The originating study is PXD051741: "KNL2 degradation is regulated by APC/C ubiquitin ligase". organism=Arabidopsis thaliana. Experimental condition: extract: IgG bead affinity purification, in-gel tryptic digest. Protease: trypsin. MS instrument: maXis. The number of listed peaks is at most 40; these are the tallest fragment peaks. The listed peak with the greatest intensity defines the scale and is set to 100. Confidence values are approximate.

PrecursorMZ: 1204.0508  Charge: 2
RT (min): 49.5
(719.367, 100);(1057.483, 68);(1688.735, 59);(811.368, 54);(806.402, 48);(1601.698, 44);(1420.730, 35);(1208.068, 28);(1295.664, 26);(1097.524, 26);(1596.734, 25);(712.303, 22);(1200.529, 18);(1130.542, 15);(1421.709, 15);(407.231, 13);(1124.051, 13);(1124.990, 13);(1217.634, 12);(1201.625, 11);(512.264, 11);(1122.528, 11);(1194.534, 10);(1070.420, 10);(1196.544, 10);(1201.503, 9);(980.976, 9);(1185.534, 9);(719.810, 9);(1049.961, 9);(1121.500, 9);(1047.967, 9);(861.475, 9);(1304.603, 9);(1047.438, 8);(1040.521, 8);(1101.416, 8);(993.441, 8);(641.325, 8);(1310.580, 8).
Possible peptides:
* APNGDAWVEANGQQYSPSQIGAF	very likely
Modified residues: none | Theoretical neutral mass: 2406.0877 Da | Precursor error: -0.3 ppm | Share of listed intensity explained: 49% | Backbone bonds with an ion: 6 of 22 | Peptide ends: one end was not made by the enzyme | Order not shown by the fragments: A1-W7, E9-Q13, Q14-Y15, P17-Q19, I20-F23
Fragment annotation: y4 = 407.231, b7 = 712.303, y7 = 719.367, y8 = 806.402, b8 = 811.368, b10-H2O = 993.441, y10 = 1097.524, b13 = 1310.580, y15 = 1596.734, b15 = 1601.698, b16 = 1688.735